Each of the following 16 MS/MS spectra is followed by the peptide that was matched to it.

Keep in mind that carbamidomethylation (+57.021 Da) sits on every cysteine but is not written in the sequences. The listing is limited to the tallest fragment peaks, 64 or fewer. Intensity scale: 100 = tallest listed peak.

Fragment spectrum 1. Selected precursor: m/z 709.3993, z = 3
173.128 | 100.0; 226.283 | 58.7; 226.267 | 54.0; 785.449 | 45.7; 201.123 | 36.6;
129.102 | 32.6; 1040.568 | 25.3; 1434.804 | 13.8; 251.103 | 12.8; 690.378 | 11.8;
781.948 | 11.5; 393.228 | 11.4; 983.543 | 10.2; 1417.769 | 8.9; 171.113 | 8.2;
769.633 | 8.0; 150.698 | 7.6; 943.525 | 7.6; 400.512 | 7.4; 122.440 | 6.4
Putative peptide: TVSYLKPTPVGPTPVQSVQK
ID confidence: probable
Calculated monoisotopic mass: 2125.1783 Da
Error: -1.1 ppm
Matched intensity: 65%
Source protein: C2 domain-containing protein (CHLRE_10g450850v5, A0A2K3DB58)
Precursor neutral mass: 2125.176 Da
Peak identities:
ion	m/z
a2	173.13
y7	785.45
b2	201.12
y1-H2O	129.10
y10	1040.57
y14	1434.80
internal SY	251.10
y15 2+	781.95
y7 2+	393.23
y9	983.54
y14-NH3	1417.77

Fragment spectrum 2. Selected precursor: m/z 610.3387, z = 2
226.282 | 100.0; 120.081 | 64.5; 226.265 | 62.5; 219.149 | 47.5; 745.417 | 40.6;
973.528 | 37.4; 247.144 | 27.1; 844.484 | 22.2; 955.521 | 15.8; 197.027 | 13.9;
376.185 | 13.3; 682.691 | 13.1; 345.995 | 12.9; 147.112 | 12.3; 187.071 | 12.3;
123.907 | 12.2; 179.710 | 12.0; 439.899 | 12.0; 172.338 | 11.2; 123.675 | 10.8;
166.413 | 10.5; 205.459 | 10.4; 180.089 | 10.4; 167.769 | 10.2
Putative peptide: VFEVGSLNQVK
ID confidence: probable
Calculated monoisotopic mass: 1218.6608 Da
Error: +1.6 ppm
Matched intensity: 47%
Source protein: Serine-threonine kinase receptor-associated protein (CHLRE_06g302750v5, A8INH7)
Precursor neutral mass: 1218.663 Da
Peak identities:
ion	m/z
immonium F	120.08
a2	219.15
y7	745.42
y9	973.53
b2	247.14
y8	844.48
y9-H2O	955.52
b3	376.19
y1	147.11

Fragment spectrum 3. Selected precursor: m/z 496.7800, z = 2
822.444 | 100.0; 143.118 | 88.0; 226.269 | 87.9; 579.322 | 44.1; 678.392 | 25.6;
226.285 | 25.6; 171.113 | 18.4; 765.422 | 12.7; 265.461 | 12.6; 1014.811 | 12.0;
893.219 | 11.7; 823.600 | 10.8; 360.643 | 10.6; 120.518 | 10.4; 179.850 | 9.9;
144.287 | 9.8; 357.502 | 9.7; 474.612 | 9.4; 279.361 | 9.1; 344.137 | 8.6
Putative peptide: GIGSVGFLSR
ID confidence: probable
Calculated monoisotopic mass: 991.5451 Da
Error: +0.4 ppm
Matched intensity: 55%
Source protein: Chloride channel protein (CHLRE_17g729450v5, A0A2K3CQV9)
Precursor neutral mass: 991.545 Da
Peak identities:
ion	m/z
y8	822.44
a2	143.12
y5	579.32
y6	678.39
b2	171.11
y7	765.42

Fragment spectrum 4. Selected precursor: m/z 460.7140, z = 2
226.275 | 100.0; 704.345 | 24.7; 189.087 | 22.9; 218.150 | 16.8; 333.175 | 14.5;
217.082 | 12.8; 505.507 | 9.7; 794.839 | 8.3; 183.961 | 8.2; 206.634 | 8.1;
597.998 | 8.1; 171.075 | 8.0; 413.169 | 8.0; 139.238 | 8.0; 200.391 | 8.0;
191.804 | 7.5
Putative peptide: SEEELDAK
ID confidence: probable
Calculated monoisotopic mass: 919.4135 Da
Error: -0.0 ppm
Matched intensity: 34%
Source protein: Proton pump-interactor 1 (CHLRE_03g194350v5, A0A2K3DYI3)
Precursor neutral mass: 919.413 Da
Peak identities:
ion	m/z
y6	704.35
a2	189.09
y2	218.15
y3	333.18
b2	217.08

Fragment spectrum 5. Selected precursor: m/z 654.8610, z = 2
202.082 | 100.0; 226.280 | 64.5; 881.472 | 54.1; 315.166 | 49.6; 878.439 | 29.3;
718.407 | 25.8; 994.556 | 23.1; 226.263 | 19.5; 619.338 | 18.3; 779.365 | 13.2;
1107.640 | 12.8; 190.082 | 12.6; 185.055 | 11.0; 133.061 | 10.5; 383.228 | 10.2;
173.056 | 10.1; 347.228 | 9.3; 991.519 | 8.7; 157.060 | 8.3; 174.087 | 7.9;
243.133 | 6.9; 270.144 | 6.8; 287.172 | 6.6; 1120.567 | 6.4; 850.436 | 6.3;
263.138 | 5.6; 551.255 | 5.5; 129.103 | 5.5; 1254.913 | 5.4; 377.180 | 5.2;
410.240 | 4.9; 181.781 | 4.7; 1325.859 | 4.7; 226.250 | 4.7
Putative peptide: SNLLYVNSAISK
ID confidence: secure
Calculated monoisotopic mass: 1307.7085 Da
Error: -0.8 ppm
Matched intensity: 59%
Source protein: DNA-directed RNA polymerase subunit beta'' (rpoC2, Q7PCJ6)
Precursor neutral mass: 1307.707 Da
Peak identities:
ion	m/z
b2	202.08
y8	881.47
b3	315.17
y7	718.41
y9	994.56
y6	619.34
y10	1107.64
b2-NH3	185.06
y3	347.23
a2	174.09
a3	287.17
internal YV	263.14
y1-H2O	129.10
internal YVN	377.18
b4-H2O	410.24

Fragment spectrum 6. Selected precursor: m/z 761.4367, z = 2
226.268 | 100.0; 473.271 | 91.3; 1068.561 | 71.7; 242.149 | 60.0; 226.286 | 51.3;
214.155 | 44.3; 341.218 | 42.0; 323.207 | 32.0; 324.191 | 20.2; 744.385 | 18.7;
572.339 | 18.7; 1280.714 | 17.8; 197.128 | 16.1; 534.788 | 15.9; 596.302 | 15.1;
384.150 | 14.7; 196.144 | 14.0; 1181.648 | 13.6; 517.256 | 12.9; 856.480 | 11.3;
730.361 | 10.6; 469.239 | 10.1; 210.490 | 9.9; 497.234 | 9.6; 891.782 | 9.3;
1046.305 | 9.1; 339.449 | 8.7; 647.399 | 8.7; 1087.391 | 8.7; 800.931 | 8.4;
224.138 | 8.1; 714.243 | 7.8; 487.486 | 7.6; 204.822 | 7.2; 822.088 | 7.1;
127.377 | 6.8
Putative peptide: QIVLPDGNIVPAASK
ID confidence: probable
Calculated monoisotopic mass: 1520.8562 Da
Error: +1.7 ppm
Matched intensity: 61%
Source protein: ABC transporter, multidrug resistance associated protein (CHLRE_02g097800v5, A0A2K3E226)
Precursor neutral mass: 1520.859 Da
Peak identities:
ion	m/z
y5	473.27
y11	1068.56
b2	242.15
a2	214.16
b3	341.22
b3-H2O	323.21
b3-NH3	324.19
y6	572.34
y13	1280.71
internal VP	197.13
y11 2+	534.79
internal PDGNIV	596.30
internal PDGN	384.15
y12	1181.65
y9	856.48
internal PDGNI	497.23
b2-H2O	224.14

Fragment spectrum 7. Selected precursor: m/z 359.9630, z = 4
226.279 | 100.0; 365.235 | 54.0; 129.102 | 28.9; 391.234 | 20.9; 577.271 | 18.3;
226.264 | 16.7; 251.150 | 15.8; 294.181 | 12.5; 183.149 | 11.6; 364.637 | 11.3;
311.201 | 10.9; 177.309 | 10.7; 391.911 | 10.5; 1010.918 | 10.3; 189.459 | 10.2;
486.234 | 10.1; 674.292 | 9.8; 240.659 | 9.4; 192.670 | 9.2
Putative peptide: IHDQTLPLKPFK
ID confidence: probable
Calculated monoisotopic mass: 1435.8187 Da
Error: +2.9 ppm
Matched intensity: 39%
Source protein: DNA-directed RNA polymerase subunit beta C-terminal section (rpoB2, Q8HTL7)
Precursor neutral mass: 1435.823 Da
Peak identities:
ion	m/z
y6 2+	365.24
y1-H2O	129.10
y3	391.23
b5-H2O	577.27
b2	251.15
y2	294.18

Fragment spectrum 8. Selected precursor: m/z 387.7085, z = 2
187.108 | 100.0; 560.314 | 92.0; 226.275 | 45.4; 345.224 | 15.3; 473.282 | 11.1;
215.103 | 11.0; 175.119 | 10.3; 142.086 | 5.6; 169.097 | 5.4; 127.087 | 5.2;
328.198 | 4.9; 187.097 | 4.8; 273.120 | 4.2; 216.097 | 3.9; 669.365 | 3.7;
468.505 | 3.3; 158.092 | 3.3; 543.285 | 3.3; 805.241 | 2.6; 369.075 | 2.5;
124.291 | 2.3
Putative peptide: DVSQGIR
ID confidence: probable
Calculated monoisotopic mass: 773.4032 Da
Error: -0.9 ppm
Matched intensity: 76%
Source protein: Uncharacterized protein (CHLRE_09g390282v5, A0A2K3DE33)
Precursor neutral mass: 773.402 Da
Peak identities:
ion	m/z
a2	187.11
y5	560.31
y3	345.22
y4	473.28
b2	215.10
y1	175.12
y3-NH3	328.20
internal SQG	273.12
internal SQ	216.10
y1-NH3	158.09
y5-NH3	543.29

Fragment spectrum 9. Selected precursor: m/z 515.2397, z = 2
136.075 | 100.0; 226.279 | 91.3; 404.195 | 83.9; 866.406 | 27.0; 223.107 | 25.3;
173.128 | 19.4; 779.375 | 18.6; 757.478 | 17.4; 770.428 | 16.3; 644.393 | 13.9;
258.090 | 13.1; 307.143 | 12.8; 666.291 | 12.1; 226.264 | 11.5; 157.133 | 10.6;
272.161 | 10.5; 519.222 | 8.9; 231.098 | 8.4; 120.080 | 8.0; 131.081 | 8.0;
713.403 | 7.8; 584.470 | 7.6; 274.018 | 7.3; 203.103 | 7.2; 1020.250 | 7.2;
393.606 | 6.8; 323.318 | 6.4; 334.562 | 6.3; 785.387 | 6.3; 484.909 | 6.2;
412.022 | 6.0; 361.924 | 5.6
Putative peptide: YSLFDPCK
ID confidence: secure
Calculated monoisotopic mass: 1028.4637 Da
Error: +1.1 ppm
Matched intensity: 52%
Precursor neutral mass: 1028.465 Da
Peak identities:
ion	m/z
immonium Y	136.08
y3	404.20
y7	866.41
a2	223.11
y6	779.38
internal PC	258.09
y2	307.14
y5	666.29
y4	519.22
immonium F	120.08

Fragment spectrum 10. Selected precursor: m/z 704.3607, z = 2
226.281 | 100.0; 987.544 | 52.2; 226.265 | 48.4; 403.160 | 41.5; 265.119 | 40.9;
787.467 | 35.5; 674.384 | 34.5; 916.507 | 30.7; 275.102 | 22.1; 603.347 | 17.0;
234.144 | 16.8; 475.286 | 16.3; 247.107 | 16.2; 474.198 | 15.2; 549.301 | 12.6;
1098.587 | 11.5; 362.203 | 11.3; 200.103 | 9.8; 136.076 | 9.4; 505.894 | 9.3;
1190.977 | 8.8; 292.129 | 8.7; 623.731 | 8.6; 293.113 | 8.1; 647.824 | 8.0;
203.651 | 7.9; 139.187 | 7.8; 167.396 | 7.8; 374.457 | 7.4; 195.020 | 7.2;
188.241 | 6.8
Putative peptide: EYQAELAQLQSK
ID confidence: secure
Calculated monoisotopic mass: 1406.7042 Da
Error: +1.9 ppm
Matched intensity: 60%
Source protein: Chloroplast nucleosome assembly protein-like (cnapl, A2BCY1)
Precursor neutral mass: 1406.707 Da
Peak identities:
ion	m/z
y9	987.54
b3-H2O	403.16
a2	265.12
y7	787.47
y6	674.38
y8	916.51
b2-H2O	275.10
y5	603.35
y2	234.14
y4	475.29
b4-H2O	474.20
y10-H2O 2+	549.30
y3	362.20
internal QA	200.10
immonium Y	136.08
internal YQ	292.13
b2	293.11

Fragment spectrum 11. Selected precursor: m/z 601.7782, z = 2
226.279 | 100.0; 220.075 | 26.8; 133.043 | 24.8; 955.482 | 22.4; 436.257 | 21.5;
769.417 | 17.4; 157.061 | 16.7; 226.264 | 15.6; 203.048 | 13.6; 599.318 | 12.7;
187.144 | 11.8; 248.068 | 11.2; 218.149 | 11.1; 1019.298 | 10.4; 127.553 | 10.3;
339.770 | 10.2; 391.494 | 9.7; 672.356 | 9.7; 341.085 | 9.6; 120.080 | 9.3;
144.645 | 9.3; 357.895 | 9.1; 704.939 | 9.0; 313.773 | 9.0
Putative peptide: CSGEGIYFAAK
ID confidence: secure
Calculated monoisotopic mass: 1201.5438 Da
Error: -1.6 ppm
Matched intensity: 38%
Source protein: Geranylgeranyl diphosphate reductase, chloroplastic (CHLRE_01g050950v5, A8HNE8)
Precursor neutral mass: 1201.542 Da
Peak identities:
ion	m/z
a2	220.08
a1	133.04
y9	955.48
y4	436.26
y7	769.42
y5	599.32
b2	248.07
y2	218.15
immonium F	120.08

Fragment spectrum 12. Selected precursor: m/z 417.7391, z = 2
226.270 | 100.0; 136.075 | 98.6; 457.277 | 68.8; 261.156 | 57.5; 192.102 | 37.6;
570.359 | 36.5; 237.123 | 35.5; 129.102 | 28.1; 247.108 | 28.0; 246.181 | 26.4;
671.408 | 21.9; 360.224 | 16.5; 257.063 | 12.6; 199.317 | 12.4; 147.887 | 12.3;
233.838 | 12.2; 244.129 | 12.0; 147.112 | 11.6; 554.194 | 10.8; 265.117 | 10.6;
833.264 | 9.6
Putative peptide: YTLPVNK
ID confidence: secure
Calculated monoisotopic mass: 833.4647 Da
Error: -1.3 ppm
Matched intensity: 65%
Source protein: DNA-directed RNA polymerase subunit beta'' (rpoC2, Q7PCJ6)
Precursor neutral mass: 833.464 Da
Peak identities:
ion	m/z
immonium Y	136.08
y4	457.28
y2	261.16
y5	570.36
a2	237.12
y1-H2O	129.10
b2-H2O	247.11
y6	671.41
y3	360.22
y2-NH3	244.13
y1	147.11
b2	265.12

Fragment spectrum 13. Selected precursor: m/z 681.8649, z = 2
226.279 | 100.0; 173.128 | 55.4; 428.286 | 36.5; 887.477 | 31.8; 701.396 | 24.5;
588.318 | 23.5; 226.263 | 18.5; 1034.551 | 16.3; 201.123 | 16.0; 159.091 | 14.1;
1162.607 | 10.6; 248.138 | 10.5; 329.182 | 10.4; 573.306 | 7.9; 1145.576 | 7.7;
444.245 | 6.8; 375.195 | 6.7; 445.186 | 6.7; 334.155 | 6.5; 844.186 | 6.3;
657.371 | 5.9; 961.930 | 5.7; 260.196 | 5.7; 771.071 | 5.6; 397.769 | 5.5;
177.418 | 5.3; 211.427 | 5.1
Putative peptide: TVQFWLCPALK
ID confidence: secure
Calculated monoisotopic mass: 1361.7166 Da
Error: -1.0 ppm
Matched intensity: 58%
Precursor neutral mass: 1361.715 Da
Peak identities:
ion	m/z
a2	173.13
y4	428.29
y7	887.48
y6	701.40
y5	588.32
y8	1034.55
b2	201.12
immonium W	159.09
y9	1162.61
b3	329.18
y9-NH3	1145.58
y7 2+	444.25
internal FW	334.16
y2	260.20

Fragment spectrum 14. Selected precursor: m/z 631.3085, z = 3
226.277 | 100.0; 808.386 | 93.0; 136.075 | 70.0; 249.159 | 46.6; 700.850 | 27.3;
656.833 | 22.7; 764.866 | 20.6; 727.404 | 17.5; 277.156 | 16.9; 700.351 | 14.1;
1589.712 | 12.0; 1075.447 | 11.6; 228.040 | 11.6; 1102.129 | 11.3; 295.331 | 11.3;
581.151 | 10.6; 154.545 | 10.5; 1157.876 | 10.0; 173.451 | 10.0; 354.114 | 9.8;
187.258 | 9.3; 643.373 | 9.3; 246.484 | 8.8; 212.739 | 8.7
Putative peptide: YLSESAADGRDPAEALAR
ID confidence: probable
Calculated monoisotopic mass: 1890.9072 Da
Error: -1.8 ppm
Matched intensity: 53%
Source protein: RNA helicase (CHLRE_02g118300v5, A8JGT1)
Precursor neutral mass: 1890.904 Da
Peak identities:
ion	m/z
y16 2+	808.39
immonium Y	136.08
a2	249.16
y13 2+	656.83
y15 2+	764.87
y7	727.40
b2	277.16
y14 2+	700.35

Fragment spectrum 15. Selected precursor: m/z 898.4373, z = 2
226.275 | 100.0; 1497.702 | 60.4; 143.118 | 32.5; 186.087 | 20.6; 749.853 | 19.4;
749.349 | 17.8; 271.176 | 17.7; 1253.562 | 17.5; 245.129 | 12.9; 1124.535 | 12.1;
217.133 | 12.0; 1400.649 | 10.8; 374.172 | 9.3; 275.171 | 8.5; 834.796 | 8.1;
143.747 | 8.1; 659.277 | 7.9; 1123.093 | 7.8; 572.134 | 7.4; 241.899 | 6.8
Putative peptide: GAGIPFEGNYSEWLGAK
ID confidence: probable
Calculated monoisotopic mass: 1794.8577 Da
Error: +1.3 ppm
Matched intensity: 44%
Source protein: ABC transporter domain-containing protein (CHLRE_07g335400v5, A8JCJ9)
Precursor neutral mass: 1794.860 Da
Peak identities:
ion	m/z
y13	1497.70
b3	186.09
y13 2+ 13C	749.85
y13 2+	749.35
y11	1253.56
y10	1124.54
y12	1400.65
internal PFE	374.17
y3	275.17

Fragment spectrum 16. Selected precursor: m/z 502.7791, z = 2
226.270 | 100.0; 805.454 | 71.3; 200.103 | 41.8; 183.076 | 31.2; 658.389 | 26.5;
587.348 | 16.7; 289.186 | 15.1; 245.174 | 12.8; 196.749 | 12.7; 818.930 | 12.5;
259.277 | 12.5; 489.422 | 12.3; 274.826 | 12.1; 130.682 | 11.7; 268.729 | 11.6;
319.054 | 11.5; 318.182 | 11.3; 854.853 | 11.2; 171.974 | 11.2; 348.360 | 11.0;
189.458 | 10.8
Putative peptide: AQFANIAAAK
ID confidence: probable
Calculated monoisotopic mass: 1003.5451 Da
Error: -1.4 ppm
Matched intensity: 43%
Source protein: T-complex protein 1 subunit gamma (CHLRE_10g443250v5, A8II42)
Precursor neutral mass: 1003.544 Da
Peak identities:
ion	m/z
y8	805.45
b2	200.10
b2-NH3	183.08
y7	658.39
y6	587.35
y3	289.19

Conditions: Species in the dataset: Synechocystis sp. PCC 6803 and Chlamydomonas reinhardtii. Conditions of this sample: extract: co-immunoprecipitation eluate, in-gel trypsin digest. The proteins were cleaved with trypsin. Fragmentation = HCD.